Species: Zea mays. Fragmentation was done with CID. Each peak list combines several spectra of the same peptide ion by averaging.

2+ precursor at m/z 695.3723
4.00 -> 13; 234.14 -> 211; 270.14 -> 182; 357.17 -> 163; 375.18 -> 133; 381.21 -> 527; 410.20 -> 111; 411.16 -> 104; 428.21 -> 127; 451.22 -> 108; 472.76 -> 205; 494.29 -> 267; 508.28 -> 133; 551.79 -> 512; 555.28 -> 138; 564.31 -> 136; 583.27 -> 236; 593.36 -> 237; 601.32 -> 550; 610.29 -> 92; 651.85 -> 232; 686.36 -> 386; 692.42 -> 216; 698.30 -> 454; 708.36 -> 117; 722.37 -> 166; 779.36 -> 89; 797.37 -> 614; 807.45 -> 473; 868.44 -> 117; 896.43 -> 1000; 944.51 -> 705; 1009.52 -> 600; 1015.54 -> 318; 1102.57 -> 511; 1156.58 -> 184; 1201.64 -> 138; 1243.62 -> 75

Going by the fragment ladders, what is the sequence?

Precursor m/z 695.3723 at 2+ works out to 1388.730 Da neutral mass.

Start at 19.018 (water plus a proton) and follow the y series from the C-terminus:
y2 234.14: +215.12 = a gap that may be K + S (this step gives no order)
y3 381.21: +147.07 = F
y4 494.29: +113.08 = L/I
y5 593.36: +99.07 = V
y6 692.42: +99.06 = V
y7 807.45: +115.03 = D
y8 944.51: +137.06 = H
y9 1015.54: +71.03 = A
y10 1102.57: +87.03 = S
y11 1201.64: +99.07 = V
How far from the last y ion to MH+? 188.10 = a gap that may be S + T (this step gives no order)

b ions in order from the N-terminus, measured from a proton (1.007):
b ion 375.18: +374.17 = a gap of unknown composition
b ion 583.27: +208.09 = a gap that may be A + H (this step gives no order)
b ion 698.30: +115.03 = D
b ion 797.37: +99.07 = V
b ion 896.43: +99.06 = V
b ion 1009.52: +113.09 = L/I
b ion 1156.58: +147.06 = F
b ion 1243.62: +87.04 = S
Remaining mass between the last b ion and MH+ - H2O: 128.11 = K

From these steps alone: (188.10 Da)VSAHDVVLFSK. Leu and Ile weigh the same, so both are written L.

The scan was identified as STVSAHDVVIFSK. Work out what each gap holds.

188.10 Da is ST, whose residues add up to 188.080.
Whole peptide: calculated 1388.730 Da, measured 1388.730.

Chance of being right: 99%
Assigned peaks:
234.14: y2
270.14: b3-H2O
357.17: b4-H2O
375.18: b4
381.21: y3
411.16: internal SAHD
428.21: b5-H2O
451.22: internal HDVV
472.76: y8^2+
494.29: y4
508.28: y9^2+
551.79: y10^2+
555.28: a6
583.27: b6
593.36: y5
601.32: y11^2+
651.85: y12^2+
686.36: parent-H2O^2+
692.42: y6
698.30: b7
779.36: b8-H2O
797.37: b8
807.45: y7
868.44: a9
896.43: b9
944.51: y8
1009.52: b10
1015.54: y9
1102.57: y10
1156.58: b11
1201.64: y11
1243.62: b12